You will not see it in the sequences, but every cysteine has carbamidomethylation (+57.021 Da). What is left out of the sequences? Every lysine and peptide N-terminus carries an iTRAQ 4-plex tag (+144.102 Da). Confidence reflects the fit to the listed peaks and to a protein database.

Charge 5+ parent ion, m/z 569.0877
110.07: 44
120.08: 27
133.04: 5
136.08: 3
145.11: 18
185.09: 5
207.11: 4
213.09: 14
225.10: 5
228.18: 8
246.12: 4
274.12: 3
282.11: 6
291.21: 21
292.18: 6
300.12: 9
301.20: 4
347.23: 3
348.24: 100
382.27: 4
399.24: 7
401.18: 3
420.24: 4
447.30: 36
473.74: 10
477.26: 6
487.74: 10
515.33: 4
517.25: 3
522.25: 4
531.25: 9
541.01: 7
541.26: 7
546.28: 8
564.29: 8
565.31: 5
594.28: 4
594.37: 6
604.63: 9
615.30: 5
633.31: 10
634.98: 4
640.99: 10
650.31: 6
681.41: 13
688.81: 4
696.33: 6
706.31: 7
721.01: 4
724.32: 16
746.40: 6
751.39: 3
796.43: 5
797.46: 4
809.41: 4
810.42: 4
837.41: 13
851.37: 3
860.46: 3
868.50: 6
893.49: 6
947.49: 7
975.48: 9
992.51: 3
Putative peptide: FQGSCLHSWEYKHPDSFVGK
P(correct): 99%
Chemical formula: C122[13C]9H189N32[15N]3O34S; Precursor mass error: -1.7 ppm; Intensity explained: 77%; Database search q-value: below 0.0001; Protein's organism: Mus musculus
Peak identities: {"110.07": "H immonium", "120.08": "F immonium", "133.04": "C(cam) immonium", "136.08": "Y immonium", "145.11": "intact tag", "185.09": "int. PD-CO", "213.09": "int. PD", "225.10": "int. HS", "246.12": "int. SW-CO", "274.12": "int. SW", "282.11": "int. PDS-H2O", "291.21": "y1", "292.18": "b1", "300.12": "int. PDS", "348.24": "y2", "420.24": "b2", "447.30": "y3", "477.26": "b3", "487.74": "b7++", "522.25": "b8-H2O++", "531.25": "b8++", "546.28": "b4-H2O", "564.29": "b4", "565.31": "int. EYK", "594.37": "y4", "604.63": "b12+++", "650.31": "b13+++", "681.41": "y5", "688.81": "b10++", "696.33": "a5", "706.31": "b5-H2O", "721.01": "b15+++", "724.32": "b5", "751.39": "int. WEYK", "796.43": "y6", "809.41": "a6", "837.41": "b6", "893.49": "y7"}

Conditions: The sample is from Mus musculus. Enzyme used for proteolysis: trypsin. What were the spectra measured on? Q Exactive.